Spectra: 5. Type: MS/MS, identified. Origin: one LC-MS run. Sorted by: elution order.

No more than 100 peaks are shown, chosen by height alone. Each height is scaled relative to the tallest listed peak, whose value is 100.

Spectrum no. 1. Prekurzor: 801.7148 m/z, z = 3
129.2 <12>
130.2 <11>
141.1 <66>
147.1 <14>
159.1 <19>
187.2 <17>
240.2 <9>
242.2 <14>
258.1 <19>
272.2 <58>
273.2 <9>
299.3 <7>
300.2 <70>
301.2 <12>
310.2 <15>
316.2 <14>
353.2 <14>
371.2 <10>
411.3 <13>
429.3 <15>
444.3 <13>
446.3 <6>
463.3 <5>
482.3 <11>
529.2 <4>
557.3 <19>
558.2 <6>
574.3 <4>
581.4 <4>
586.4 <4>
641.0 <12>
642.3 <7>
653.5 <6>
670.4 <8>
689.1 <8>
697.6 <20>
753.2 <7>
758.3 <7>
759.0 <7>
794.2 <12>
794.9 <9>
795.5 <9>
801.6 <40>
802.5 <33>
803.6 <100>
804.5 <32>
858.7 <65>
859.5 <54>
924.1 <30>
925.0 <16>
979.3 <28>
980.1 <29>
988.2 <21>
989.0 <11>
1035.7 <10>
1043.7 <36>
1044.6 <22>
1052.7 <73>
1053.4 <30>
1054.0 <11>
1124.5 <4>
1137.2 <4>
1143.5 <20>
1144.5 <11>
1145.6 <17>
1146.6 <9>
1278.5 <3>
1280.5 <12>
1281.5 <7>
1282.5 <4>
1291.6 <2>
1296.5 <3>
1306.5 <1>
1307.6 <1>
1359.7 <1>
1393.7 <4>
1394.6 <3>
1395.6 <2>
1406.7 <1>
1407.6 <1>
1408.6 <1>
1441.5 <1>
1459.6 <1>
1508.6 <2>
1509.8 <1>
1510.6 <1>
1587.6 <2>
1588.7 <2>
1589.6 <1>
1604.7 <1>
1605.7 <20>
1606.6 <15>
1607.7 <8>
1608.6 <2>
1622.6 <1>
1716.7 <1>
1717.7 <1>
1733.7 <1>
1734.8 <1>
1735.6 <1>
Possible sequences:
1) IWEQIQPDLHTNDECVATYK	fairly high, 90%
Protein's organism: Homo sapiens
Peak identities:
- y1, 147.1
- imm W, 159.1
- a2, 272.2
- b2, 300.2
- y2, 310.2
- y3, 411.3
- b3, 429.3
- y4, 482.3
- a4, 529.2
- b4, 557.3
- b4 isotope, 558.2
- y5, 581.4
- y11^2+, 641.0
- b5, 670.4
- y12^2+, 697.6
- y16^2+, 924.1
- y17^2+ or b17-18^2+, 988.2
- y18-18^2+, 1043.7
- y18^2+, 1052.7
- y10, 1143.5
- y10 isotope, 1144.5
- y19^2+, 1145.6
- y11, 1280.5
- y11 isotope, 1281.5
- y12, 1393.7
- y12 isotope, 1394.6
- y13, 1508.6
- y13 isotope, 1509.8
- y14-18, 1587.6
- y14-17, 1588.7
- y14-17 isotope, 1589.6
- y14, 1605.7
- y14 isotope, 1606.6
- y15, 1733.7
- y15 isotope, 1734.8

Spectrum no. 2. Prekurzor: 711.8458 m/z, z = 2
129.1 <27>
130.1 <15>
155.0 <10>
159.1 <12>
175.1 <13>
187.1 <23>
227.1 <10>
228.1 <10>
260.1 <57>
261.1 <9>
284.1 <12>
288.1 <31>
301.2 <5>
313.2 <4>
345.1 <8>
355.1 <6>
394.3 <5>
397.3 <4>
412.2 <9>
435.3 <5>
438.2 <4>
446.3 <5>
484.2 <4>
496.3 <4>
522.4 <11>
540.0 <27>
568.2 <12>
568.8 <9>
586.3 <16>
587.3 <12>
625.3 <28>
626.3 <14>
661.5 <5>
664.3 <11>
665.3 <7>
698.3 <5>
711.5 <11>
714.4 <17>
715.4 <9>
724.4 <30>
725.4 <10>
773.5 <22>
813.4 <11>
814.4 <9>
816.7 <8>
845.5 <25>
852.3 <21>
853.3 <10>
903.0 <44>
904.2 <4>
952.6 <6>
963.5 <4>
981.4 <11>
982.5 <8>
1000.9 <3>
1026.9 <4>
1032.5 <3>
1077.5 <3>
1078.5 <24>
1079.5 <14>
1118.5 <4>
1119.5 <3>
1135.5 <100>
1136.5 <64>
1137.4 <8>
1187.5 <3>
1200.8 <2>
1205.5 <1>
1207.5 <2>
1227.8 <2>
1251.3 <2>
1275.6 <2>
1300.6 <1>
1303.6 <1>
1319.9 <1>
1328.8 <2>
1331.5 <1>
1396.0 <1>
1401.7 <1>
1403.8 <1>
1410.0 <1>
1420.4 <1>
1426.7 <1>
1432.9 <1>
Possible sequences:
1) TWGPEQVCSFLR	fairly high, 90%
Protein's organism: Homo sapiens
Peak identities:
- imm W, 159.1
- y1, 175.1
- a2, 260.1
- y2 or b2, 288.1
- b3, 345.1
- y3, 435.3
- y4, 522.4
- y9^2+, 540.0
- y10^2+, 568.2
- y5, 625.3
- y5 isotope, 626.3
- y11^2+, 661.5
- y6, 724.4
- y6 isotope, 725.4
- y7, 852.3
- y7 isotope, 853.3
- y8-18, 963.5
- y8, 981.4
- y8 isotope, 982.5
- y9, 1078.5
- y9 isotope, 1079.5
- y10, 1135.5
- y10 isotope, 1136.5
- y11-18, 1303.6

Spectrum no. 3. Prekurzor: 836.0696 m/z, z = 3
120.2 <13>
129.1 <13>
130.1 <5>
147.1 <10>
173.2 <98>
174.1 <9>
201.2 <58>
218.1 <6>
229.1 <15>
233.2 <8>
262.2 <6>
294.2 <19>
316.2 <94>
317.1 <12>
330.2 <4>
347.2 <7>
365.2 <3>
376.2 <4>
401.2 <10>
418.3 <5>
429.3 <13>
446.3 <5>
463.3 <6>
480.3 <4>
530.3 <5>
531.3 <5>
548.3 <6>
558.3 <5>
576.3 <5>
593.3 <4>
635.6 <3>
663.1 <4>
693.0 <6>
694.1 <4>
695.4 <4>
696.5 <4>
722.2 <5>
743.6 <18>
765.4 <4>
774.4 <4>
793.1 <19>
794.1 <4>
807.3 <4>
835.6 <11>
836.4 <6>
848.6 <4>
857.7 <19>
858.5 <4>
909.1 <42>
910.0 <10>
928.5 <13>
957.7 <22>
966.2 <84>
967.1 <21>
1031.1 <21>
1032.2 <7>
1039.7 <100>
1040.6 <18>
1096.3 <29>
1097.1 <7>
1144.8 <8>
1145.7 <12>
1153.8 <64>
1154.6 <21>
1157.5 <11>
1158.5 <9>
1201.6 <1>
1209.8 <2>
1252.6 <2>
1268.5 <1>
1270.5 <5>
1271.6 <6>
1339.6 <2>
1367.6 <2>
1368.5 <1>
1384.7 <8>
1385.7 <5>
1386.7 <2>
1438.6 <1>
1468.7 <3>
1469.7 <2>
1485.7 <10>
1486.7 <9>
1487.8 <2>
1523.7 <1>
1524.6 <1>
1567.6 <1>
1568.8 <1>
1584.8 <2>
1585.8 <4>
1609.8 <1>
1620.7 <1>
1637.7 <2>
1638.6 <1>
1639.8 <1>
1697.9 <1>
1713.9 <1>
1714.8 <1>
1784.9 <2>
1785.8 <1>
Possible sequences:
1) SLDLFNCEVTNLNDYRESVFK	fairly high, 90%
Protein's organism: Homo sapiens
Peak identities:
- imm F, 120.2
- y1-18, 129.1
- y1, 147.1
- a2, 173.2
- b2, 201.2
- y2, 294.2
- b3, 316.2
- y3-17, 376.2
- a4, 401.2
- b4, 429.3
- y4-17, 463.3
- y4, 480.3
- a5, 548.3
- b5-18, 558.3
- b5, 576.3
- y11^2+, 693.0
- y12^2+, 743.6
- y6, 765.4
- y13^2+, 793.1
- y14^2+, 857.7
- y15^2+, 909.1
- y7, 928.5
- y16^2+, 966.2
- y17^2+, 1039.7
- y18^2+, 1096.3
- y19^2+, 1153.8
- y9, 1157.5
- y9 isotope, 1158.5
- y10, 1270.5
- y11, 1384.7
- y11 isotope, 1385.7
- y12, 1485.7
- y12 isotope, 1486.7
- y13, 1584.8
- y14, 1713.9
- y14 isotope, 1714.8

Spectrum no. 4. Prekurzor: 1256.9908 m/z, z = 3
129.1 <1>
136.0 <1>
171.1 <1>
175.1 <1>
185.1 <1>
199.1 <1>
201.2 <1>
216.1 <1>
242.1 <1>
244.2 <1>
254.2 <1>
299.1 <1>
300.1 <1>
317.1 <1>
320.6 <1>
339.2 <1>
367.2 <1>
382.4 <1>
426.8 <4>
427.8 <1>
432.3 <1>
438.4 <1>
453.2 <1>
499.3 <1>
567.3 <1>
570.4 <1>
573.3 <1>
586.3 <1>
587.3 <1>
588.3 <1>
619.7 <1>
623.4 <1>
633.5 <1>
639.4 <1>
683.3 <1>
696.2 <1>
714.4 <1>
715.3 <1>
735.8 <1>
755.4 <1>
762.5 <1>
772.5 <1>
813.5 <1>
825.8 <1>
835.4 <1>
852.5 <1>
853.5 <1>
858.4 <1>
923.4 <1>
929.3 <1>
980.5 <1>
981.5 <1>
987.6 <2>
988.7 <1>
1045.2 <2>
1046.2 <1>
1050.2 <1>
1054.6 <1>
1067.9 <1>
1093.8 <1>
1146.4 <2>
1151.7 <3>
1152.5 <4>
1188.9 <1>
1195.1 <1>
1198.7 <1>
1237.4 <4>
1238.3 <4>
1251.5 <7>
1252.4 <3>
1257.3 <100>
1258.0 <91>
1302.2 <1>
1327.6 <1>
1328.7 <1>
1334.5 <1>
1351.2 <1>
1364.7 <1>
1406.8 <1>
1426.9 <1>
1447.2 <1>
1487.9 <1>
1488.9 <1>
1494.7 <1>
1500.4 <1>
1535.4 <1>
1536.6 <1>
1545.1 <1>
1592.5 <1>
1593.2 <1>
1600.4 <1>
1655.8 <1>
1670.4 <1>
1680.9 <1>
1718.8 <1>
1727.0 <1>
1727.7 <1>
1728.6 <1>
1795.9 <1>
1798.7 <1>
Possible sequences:
1) STQPGVIASQVLDLRDDEFSVSSVLASDVIHATRR	fairly high, 90%
Formula: C161H266N48O56 | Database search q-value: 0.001 | Protein's organism: Homo sapiens
Peak identities:
- b2-18, 171.1
- y1, 175.1
- b3-18, 299.1
- b3, 317.1
- y7^2+, 426.8
- y3, 432.3
- b5-18, 453.2
- b6, 570.4
- b7, 683.3
- y7-17, 835.4
- y7, 852.5
- y7 isotope, 853.5
- y17^2+, 923.4
- y18^2+, 987.6
- y19^2+, 1045.2
- y9, 1054.6
- y32^3+, 1151.7
- y22^2+, 1237.4
- y24^2+, 1351.2
- y13-18, 1406.8
- y29^2+, 1600.4
- y32^2+, 1727.0
- b17, 1795.9

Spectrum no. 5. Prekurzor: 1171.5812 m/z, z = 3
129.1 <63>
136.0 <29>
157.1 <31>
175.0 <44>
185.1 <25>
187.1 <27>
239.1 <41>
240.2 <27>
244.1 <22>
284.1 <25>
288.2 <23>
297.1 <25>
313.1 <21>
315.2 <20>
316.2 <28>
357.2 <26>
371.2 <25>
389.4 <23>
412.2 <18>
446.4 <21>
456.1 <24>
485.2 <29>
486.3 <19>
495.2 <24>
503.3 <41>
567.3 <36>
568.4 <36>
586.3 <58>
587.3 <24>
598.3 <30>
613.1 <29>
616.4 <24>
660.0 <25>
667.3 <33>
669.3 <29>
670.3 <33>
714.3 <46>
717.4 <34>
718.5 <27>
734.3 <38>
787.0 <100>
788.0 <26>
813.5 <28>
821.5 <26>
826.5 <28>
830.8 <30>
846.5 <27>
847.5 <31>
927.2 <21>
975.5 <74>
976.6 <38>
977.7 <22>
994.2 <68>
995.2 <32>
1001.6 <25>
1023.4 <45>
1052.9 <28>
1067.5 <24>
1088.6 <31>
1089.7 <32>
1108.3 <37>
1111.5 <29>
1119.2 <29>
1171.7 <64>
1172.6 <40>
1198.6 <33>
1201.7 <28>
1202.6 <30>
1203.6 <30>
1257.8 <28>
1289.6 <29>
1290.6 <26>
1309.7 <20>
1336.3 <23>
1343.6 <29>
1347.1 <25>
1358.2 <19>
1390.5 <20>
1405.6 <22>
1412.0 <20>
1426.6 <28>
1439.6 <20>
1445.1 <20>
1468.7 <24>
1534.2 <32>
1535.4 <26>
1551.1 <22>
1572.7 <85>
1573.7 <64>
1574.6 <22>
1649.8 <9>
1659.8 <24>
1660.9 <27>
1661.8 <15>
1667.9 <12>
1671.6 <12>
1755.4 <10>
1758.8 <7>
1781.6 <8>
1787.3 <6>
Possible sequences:
1) LLQDSLGGNSHTLMIACVSPADSNLEETLNTLR	fairly high, 90%
Protein's organism: Homo sapiens
Peak identities:
- y1-18, 157.1
- y1, 175.0
- y2, 288.2
- y3-18, 371.2
- y4-18, 485.2
- y4, 503.3
- y5, 616.4
- b13^2+, 669.3
- b6, 670.3
- y6, 717.4
- b14^2+, 734.3
- y14^2+, 787.0
- b16^2+, 826.5
- y7, 846.5
- y8, 975.5
- y8 isotope, 976.6
- y19^2+, 1023.4
- y9, 1088.6
- y10, 1202.6
- y11, 1289.6
- y11 isotope, 1290.6
- y14, 1572.7
- y14 isotope, 1573.7
- y15, 1659.8
- y15 isotope, 1660.9
- y16, 1758.8

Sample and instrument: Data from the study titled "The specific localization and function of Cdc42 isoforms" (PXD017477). Organism of origin: Homo sapiens. The study asks whether the two splice isoforms of CDC42, the ubiquitous (CDC42u) and the brain isoform (CDC42b), bind different partners. GFP-tagged constitutively active forms of each isoform, and a GFP-only control, were expressed in HEK cells and pulled down with GFP-Trap beads. Co-precipitated proteins were identified by LC-MS/MS with 4 replicates per condition. Recorded for this sample: strain: HEK; material: cell lysate; extract: GFP-Trap immunoprecipitation, on-bead trypsin/LysC digest; time: 2 days after transfection. The enzyme used for digestion was trypsin. The peptide ions were fragmented by HCD; the mass spectrometer was Orbitrap Fusion. Expect fragment mass errors of up to 0.5 m/z.